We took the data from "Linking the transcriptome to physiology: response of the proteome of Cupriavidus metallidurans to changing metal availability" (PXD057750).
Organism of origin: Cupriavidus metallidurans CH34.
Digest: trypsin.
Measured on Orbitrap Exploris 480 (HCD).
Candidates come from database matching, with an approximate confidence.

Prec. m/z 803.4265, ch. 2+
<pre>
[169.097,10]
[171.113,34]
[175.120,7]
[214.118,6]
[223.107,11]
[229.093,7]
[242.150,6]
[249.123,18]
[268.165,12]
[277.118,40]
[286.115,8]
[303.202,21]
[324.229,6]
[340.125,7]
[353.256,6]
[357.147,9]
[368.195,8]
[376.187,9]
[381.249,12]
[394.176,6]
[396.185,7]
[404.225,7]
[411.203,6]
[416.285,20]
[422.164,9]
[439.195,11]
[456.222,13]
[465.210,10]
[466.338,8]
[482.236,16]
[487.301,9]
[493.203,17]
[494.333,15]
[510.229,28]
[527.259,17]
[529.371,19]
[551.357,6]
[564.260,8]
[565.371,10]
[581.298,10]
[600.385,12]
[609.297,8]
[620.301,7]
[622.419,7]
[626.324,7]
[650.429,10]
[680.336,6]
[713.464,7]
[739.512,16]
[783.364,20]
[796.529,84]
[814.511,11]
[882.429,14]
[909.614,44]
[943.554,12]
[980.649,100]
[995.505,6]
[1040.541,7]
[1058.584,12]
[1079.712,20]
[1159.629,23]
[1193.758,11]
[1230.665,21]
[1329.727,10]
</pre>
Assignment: FEVATDETILGAALR (prob. 99%)
Formula: C71H116N18O24; Theoretical neutral mass: 1604.8410 Da; Mass error: -1.6 ppm; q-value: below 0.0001; From protein: Ferredoxin:Oxidoreductase FAD/NAD(P)-binding:Oxidoreductase FAD-binding region (Rmet_2861, Q1LJE2); Location: 14-28; Species: Cupriavidus metallidurans; Observed mass: 1604.838 Da
Peak identities: 277.118 is b2+; 1159.629 is y11+; 1230.665 is y12+; 249.123 is a2+; 600.385 is y6+; 943.554 is y9+; 1058.584 is y10+; 814.511 is y8+; 1329.727 is y13+; 376.187 is b3+; 487.301 is y5+; 713.464 is y7+; 175.120 is y1+
Probable second peptide in the scan: VAAGNNVAIGPILLGVK [z=2] - 171.113 is b2+; 242.150 is b3+; 303.202 is y3+; 416.285 is y4+; 527.259 is b6+; 529.371 is y5+; 626.324 is b7+; 796.529 is y8+; 909.614 is y9+; 980.649 is y10+; 1079.712 is y11+; 1193.758 is y12+